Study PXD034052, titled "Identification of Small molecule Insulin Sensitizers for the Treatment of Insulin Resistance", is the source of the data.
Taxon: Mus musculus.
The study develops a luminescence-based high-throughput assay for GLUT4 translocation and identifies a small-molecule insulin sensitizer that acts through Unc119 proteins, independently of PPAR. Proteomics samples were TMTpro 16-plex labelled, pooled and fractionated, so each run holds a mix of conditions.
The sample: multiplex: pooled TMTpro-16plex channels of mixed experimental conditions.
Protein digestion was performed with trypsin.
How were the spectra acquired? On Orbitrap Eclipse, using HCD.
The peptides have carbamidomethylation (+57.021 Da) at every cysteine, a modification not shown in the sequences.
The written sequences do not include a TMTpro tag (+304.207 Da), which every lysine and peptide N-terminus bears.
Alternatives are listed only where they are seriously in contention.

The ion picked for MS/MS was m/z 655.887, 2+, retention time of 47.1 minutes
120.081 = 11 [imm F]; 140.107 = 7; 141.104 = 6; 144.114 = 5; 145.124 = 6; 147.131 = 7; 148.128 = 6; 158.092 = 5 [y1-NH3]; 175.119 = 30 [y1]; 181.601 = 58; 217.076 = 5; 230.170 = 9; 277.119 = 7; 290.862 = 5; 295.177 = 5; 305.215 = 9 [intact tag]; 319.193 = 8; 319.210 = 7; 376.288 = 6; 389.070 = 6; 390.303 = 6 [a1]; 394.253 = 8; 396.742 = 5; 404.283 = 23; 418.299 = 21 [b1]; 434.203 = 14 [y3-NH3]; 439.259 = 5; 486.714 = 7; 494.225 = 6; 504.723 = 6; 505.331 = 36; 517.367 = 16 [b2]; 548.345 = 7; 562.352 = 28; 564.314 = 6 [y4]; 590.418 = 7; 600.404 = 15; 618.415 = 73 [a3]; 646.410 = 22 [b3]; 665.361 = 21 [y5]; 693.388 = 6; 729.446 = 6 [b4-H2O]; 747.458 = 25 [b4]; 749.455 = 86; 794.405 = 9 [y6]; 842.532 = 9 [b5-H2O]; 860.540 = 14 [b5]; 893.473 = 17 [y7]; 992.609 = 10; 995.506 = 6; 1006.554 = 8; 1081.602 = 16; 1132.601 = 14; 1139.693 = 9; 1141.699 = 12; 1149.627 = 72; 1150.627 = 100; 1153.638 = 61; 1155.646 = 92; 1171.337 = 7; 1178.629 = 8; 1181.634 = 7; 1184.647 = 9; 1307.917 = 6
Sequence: LVETIFER
Posterior probability: 99%
Chemical formula: C54[13C]7H100N12[15N]2O17
Explained intensity: 27%
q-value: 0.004
From protein: Kinesin-like protein KIF2A (Kif2a, P28740)
Position in protein: 296-303
Organism: Mus musculus
Neutral mass: 1309.759 Da
Order not fixed by the main ion series: F6-E7